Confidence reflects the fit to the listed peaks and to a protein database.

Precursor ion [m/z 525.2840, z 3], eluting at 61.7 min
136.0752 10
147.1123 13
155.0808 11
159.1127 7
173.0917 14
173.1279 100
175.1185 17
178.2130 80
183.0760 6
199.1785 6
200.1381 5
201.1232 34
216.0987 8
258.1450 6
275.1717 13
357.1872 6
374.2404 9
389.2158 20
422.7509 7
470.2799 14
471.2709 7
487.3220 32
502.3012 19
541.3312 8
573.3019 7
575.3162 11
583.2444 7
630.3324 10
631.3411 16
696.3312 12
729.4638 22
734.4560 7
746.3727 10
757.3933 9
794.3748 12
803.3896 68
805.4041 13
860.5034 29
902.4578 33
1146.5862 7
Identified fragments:
y(1) 147.1123
y(2) 275.1717
y(3) 374.2404
y(4) 487.3220
y(5) 729.4638
y(6) 860.5034
y(2)-NH3 258.1450
b(2)-H2O 183.0760
b(6)-H2O 583.2444
b(7)-H2O 696.3312
a(2) 173.0917
Leading candidate: EAATNNLMK(gg)LVQK [very strong, 99%]
Modified residues: a diglycine remnant of ubiquitin on K9; Calculated mass: 1572.8294 Da; Matched intensity: 23%; Cleavages seen: 6 of 12; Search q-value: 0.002; Protein: Serine/threonine-protein phosphatase 2A 65 kDa regulatory subunit A beta isoform (PPP2R1B, P30154); Residues: 472-484; Taxon: Homo sapiens; Measured neutral mass: 1572.830 Da; Stretches of unproven order: E1-L7

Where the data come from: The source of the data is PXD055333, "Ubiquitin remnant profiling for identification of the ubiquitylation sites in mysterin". Species of origin: Homo sapiens. Recorded for this sample: strain: HEK293T; material: cells; genotype: mysterin RING finger mutant (H4014N) overexpression; extract: K-ε-GG ubiquitin remnant peptide enrichment. Proteins were subjected to digestion with trypsin. Spectra from Orbitrap Fusion Lumos, fragmentation method HCD.